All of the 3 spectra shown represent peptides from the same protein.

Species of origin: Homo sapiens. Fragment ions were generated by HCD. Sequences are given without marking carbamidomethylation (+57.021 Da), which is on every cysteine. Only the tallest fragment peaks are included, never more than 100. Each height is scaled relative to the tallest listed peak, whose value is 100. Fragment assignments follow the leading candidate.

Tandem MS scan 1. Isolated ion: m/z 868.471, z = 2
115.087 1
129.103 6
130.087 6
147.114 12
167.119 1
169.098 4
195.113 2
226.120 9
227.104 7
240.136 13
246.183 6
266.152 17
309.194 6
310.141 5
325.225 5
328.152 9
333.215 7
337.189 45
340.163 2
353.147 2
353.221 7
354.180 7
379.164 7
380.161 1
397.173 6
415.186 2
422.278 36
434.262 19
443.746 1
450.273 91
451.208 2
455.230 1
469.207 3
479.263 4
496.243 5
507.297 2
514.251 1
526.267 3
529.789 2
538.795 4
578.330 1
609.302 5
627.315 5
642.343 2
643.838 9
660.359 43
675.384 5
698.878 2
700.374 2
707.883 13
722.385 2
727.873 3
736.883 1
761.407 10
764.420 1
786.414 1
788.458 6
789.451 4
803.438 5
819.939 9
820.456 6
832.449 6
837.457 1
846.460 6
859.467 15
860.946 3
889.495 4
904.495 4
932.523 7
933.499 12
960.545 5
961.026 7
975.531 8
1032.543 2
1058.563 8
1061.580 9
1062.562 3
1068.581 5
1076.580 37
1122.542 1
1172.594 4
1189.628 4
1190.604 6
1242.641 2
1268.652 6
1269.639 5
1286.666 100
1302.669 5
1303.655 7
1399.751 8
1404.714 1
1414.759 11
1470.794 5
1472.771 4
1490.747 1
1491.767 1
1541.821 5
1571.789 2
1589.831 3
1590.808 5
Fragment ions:
mz,ion
129.103,y1-H2O
130.087,y1-NH3
147.114,y1
167.119,a2
169.098,PA internal
195.113,b2
226.120,PQ internal
227.104,PE internal
240.136,PAA internal
246.183,y2
266.152,b3
309.194,a4
310.141,TPE-H2O internal
328.152,TPE internal
333.215,y3
337.189,b4
353.221,PAAL internal
354.180,PQQ internal
415.186,PETS internal
422.278,a5
434.262,y4
450.273,b5
455.230,PQQT internal
514.251,PETSV internal
526.267,PQQTA internal
578.330,PAALPQ internal
627.315,PQQTAT internal
642.343,y6-H2O
643.838,y12^2+
660.359,y6
675.384,b7
700.374,y13^2+
761.407,y7
786.414,b8-NH3
803.438,b8
819.939,y16^2+
832.449,y8
859.467,prec-H2O^2+
904.495,b9
933.499,y9
975.531,b10
1058.563,b11-H2O
1076.580,b11
1172.594,y11-NH3
1189.628,y11
1268.652,y12-H2O
1269.639,y12-NH3
1286.666,y12
1302.669,b13
1399.751,y13
1470.794,y14
1490.747,b15
1541.821,y15
1589.831,b16
First choice: PPAALPQQTATPETSVK
Posterior probability: 0.99
Also possible: none

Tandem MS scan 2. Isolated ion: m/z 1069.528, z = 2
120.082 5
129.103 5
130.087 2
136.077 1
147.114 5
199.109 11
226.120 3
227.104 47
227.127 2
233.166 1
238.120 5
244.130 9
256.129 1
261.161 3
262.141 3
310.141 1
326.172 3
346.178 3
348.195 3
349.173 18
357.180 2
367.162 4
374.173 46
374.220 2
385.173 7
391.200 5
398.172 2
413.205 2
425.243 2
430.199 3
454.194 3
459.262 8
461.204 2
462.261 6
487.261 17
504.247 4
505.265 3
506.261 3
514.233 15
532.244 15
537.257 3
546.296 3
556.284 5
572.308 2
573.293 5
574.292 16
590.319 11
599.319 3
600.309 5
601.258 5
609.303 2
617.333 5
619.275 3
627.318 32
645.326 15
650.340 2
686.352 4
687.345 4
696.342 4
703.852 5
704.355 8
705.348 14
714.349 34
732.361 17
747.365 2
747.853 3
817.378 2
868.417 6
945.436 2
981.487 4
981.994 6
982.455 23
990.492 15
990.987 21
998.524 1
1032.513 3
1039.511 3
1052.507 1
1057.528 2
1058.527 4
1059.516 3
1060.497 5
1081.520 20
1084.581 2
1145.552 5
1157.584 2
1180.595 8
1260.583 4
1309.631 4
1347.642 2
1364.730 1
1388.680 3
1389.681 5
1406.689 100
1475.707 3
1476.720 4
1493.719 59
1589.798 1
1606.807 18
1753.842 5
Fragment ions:
mz,ion
120.082,imm(F)
129.103,y1-H2O
130.087,y1-NH3
136.077,imm(Y)
147.114,y1
199.109,TP internal
227.104,PE internal
233.166,FL-CO internal
238.120,b3-H2O
244.130,y2-H2O
256.129,b3
261.161,FL internal
262.141,y2
326.172,PEV internal
348.195,FLS internal
349.173,y3
357.180,a4
367.162,b4-H2O
374.173,PEF internal
385.173,b4
413.205,SPEV internal
425.243,PEVV internal
462.261,y4
487.261,PEFL internal
504.247,a5
514.233,b5-H2O
532.244,b5
572.308,y5-H2O
573.293,y5-NH3
574.292,PEFLS internal
590.319,y5
617.333,a6
627.318,b6-H2O
645.326,b6
703.852,y12^2+
704.355,y12^2+ 13C
705.348,y6
714.349,b7-H2O
732.361,b7
747.365,y13^2+
868.417,y7
981.487,y17-H2O^2+
981.994,y17-H2O^2+ 13C
982.455,y8
990.492,y17^2+
990.987,y17^2+ 13C
1032.513,y18-NH3^2+
1039.511,b10-H2O
1057.528,b10
1081.520,y9
1180.595,y10
1309.631,y11
1388.680,y12-H2O
1389.681,y12-H2O 13C
1406.689,y12
1475.707,y13-H2O
1476.720,y13-H2O 13C
1493.719,y13
1589.798,y14-NH3
1606.807,y14
First choice: GTPEFLSPEVVNYDQISDK
Posterior probability: 0.99
Also possible: none

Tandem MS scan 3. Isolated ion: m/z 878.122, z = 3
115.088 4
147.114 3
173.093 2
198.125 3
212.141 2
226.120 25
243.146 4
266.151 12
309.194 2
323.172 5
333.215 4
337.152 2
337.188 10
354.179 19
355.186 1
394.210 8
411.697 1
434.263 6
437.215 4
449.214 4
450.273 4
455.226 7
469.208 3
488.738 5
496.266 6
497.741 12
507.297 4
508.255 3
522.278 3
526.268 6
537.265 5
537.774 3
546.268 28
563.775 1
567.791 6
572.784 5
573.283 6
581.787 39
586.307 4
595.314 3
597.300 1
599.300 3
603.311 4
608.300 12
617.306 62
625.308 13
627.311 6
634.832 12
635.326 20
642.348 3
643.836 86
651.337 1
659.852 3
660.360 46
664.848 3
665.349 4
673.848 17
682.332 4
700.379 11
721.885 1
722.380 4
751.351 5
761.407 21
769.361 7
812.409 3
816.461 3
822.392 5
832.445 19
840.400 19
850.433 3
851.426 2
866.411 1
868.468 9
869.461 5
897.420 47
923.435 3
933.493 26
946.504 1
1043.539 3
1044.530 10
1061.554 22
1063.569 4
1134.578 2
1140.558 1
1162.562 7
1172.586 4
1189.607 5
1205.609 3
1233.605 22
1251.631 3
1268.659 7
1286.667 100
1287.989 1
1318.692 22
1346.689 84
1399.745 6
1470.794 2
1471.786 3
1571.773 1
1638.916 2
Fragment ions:
mz,ion
147.114,y1
173.093,TA internal
198.125,PQ-CO internal
226.120,PQ internal
266.151,PPA internal
323.172,AGPP internal
333.215,y3
337.188,PPAA internal
354.179,PQQ internal
411.697,b10-H2O^2+
434.263,y4
449.214,b11^2+
450.273,PPAAL internal
455.226,PQQT internal
488.738,b12-H2O^2+
496.266,b6
497.741,b12^2+
522.278,y10-H2O^2+
526.268,PQQTA internal
537.265,b13-H2O^2+
546.268,b13^2+
572.784,b14-H2O^2+
573.283,b14-H2O^2+ 13C
581.787,b14^2+
586.307,y11-H2O^2+
595.314,y11^2+
608.300,b15-H2O^2+
617.306,b15^2+
625.308,b7
627.311,PQQTAT internal
634.832,y12-H2O^2+
635.326,y12-NH3^2+
642.348,y6-H2O
643.836,y12^2+
660.360,y6
664.848,b16-H2O^2+
665.349,b16-H2O^2+ 13C
673.848,b16^2+
682.332,b8
700.379,y13^2+
722.380,b17^2+
751.351,b9-H2O
761.407,y7
769.361,b9
812.409,a10
822.392,b10-H2O
832.445,y8
840.400,b10
850.433,b19^2+
868.468,y17^2+
897.420,b11
933.493,y9
1043.539,y10-H2O
1044.530,y10-NH3
1061.554,y10
1134.578,a14
1162.562,b14
1172.586,y11-NH3
1189.607,y11
1205.609,a15
1233.605,b15
1268.659,y12-H2O
1286.667,y12
1318.692,a16
1346.689,b16
1399.745,y13
1470.794,y14
1471.786,y14 13C
First choice: RGGGPAEGSAGPPAALPQQTATPETSVK
Posterior probability: 0.99
Also possible: none

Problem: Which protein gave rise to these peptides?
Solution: Myosin light chain kinase 2, skeletal/cardiac muscle (MYLK2, Q9H1R3).

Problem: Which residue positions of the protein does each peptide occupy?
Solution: RGGGPAEGSAGPPAALPQQTATPETSVK (82-109), PPAALPQQTATPETSVK (93-109), GTPEFLSPEVVNYDQISDK (444-462).

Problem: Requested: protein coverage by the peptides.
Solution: Out of 596 residues, 47; that is 8%.